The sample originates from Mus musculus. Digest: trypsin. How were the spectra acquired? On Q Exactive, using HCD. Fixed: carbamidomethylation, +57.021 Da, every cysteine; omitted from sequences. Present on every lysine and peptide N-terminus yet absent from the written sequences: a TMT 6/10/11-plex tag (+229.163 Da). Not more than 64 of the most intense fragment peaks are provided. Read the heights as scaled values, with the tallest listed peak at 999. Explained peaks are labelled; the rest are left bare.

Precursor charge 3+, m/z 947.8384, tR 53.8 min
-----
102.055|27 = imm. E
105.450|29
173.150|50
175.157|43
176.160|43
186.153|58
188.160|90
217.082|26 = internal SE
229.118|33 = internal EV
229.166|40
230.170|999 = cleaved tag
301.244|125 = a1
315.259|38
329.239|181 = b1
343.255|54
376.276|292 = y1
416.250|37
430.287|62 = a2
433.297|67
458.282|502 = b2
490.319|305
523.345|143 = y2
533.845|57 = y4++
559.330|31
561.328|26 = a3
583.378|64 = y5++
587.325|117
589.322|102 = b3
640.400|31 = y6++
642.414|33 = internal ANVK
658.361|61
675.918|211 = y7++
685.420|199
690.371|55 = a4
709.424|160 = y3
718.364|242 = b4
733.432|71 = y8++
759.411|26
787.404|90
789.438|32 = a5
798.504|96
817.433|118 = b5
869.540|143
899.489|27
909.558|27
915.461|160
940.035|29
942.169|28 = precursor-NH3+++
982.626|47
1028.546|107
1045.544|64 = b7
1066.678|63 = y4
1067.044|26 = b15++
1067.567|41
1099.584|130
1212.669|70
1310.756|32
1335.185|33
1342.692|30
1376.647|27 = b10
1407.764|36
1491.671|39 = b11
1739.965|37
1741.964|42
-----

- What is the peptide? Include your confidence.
  VEMEVEVSEDDANVKWFK
Match confidence: 0.99
Competing matches: none